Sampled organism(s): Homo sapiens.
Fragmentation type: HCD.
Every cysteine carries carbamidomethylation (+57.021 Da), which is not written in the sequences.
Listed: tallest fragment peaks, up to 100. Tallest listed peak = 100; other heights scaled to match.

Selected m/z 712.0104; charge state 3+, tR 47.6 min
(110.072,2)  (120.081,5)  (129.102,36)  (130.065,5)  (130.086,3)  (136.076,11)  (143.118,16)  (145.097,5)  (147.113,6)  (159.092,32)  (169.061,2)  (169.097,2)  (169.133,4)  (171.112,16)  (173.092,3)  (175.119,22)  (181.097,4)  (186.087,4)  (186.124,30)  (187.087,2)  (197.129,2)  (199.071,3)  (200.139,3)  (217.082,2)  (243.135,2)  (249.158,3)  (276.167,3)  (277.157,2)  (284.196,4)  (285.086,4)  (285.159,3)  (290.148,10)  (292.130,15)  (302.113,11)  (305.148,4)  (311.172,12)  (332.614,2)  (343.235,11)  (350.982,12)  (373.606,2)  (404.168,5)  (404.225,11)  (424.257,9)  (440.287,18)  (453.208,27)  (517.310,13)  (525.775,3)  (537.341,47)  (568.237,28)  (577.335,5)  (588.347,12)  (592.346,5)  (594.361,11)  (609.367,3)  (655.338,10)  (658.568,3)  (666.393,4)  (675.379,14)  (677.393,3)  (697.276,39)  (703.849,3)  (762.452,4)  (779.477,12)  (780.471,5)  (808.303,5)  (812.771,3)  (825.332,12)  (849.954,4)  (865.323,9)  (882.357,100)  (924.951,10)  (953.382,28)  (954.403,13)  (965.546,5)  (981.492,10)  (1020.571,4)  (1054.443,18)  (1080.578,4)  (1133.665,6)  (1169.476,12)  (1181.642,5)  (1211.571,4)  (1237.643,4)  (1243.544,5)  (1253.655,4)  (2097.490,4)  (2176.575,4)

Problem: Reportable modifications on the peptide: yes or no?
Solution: No, nothing to report.

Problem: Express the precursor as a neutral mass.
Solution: From (m/z − 1.00728) × 3 we get 2133.009 Da.

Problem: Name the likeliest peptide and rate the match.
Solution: GKPVNLGLWDTAGQEDYDR (confidence 0.98)

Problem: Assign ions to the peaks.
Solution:
* 175.119 = y1
* 290.148 = y2
* 453.208 = y3
* 568.237 = y4
* 697.276 = y5
* 825.332 = y6
* 882.357 = y7
* 953.382 = y8
* 1054.443 = y9
* 1169.476 = y10
* 186.124 = b2
* 609.367 = b6
* 666.393 = b7
* 779.477 = b8
* 965.546 = b9
* 1080.578 = b10
* 1181.642 = b11
* 655.338 = b13(2+)
* 808.303 = y6-17
* 404.168 = y6-18(2+)
* 865.323 = y7-17
* 169.097 = b2-17
* 592.346 = b6-17
* 762.452 = b8-17
* 143.118 = LG-28 internal
* 145.097 = TA-28 internal
* 169.133 = PV-28 internal
* 171.112 = LG internal
* 173.092 = TA internal
* 186.087 = GQ internal
* 197.129 = PV internal
* 199.071 = DT-18 internal
* 217.082 = DT internal
* 284.196 = LGL internal
* 302.113 = WD internal
* 311.172 = PVN internal
* 424.257 = PVNL internal
* 594.361 = PVNLGL internal
* 136.076 = imm. Y
* 159.092 = imm. W